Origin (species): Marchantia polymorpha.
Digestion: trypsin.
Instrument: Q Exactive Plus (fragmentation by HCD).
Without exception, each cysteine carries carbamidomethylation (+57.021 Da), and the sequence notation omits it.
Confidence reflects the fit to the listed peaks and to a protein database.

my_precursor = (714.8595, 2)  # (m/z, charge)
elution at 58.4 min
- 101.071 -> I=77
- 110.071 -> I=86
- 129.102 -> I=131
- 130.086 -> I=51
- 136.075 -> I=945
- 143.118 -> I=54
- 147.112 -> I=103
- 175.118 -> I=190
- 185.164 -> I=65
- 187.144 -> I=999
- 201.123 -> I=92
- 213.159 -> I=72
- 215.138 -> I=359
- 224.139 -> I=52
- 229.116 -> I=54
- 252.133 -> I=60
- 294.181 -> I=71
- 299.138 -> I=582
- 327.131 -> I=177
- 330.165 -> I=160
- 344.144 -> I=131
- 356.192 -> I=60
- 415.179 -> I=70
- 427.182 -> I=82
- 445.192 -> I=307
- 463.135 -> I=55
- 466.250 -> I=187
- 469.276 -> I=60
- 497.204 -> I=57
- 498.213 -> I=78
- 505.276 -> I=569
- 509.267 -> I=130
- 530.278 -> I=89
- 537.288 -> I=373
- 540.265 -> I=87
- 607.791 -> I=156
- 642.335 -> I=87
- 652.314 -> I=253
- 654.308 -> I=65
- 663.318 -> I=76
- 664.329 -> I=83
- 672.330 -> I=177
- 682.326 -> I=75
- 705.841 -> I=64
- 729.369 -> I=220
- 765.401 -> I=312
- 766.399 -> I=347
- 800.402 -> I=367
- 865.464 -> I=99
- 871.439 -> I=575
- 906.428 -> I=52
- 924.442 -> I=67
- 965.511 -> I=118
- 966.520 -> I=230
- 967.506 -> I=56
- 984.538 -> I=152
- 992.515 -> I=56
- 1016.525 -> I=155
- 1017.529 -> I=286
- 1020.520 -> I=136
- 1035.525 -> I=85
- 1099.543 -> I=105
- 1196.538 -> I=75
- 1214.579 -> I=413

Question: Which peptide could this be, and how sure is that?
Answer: TLDDLAASHPNFK
Match confidence: 99%

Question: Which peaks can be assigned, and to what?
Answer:
m/z 110.071: immonium H
m/z 129.102: y1-H2O+
m/z 130.086: y1-NH3+
m/z 147.112: y1+
m/z 187.144: a2+
m/z 201.123: int LD-CO
m/z 215.138: b2+
m/z 229.116: int LD
m/z 294.181: y2+
m/z 330.165: b3+
m/z 344.144: int LDD
m/z 415.179: int DDLA
m/z 427.182: b4-H2O+
m/z 445.192: b4+
m/z 505.276: y4+
m/z 540.265: b5-H2O+
m/z 607.791: y11++
m/z 642.335: y5+
m/z 664.329: y12++
m/z 729.369: y6+
m/z 800.402: y7+
m/z 871.439: y8+
m/z 906.428: b9-H2O+
m/z 924.442: b9+
m/z 966.520: y9-H2O+
m/z 967.506: y9-NH3+
m/z 1099.543: y10+
m/z 1214.579: y11+

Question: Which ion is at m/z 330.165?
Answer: m/z 330.165 is b3+: the first 3 residues (TLD), charge 1+.

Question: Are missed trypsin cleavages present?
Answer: No site was missed.

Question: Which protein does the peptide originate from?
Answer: NADH-cytochrome b5 reductase (Mp_6g05680, A0AAF6BNX1), residues 302 to 314; the same sequence is also encoded elsewhere (other genes: 1).

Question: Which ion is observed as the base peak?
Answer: m/z 187.144 is labelled a2+, which refers to the first 2 residues (TL), charge 1+, minus CO.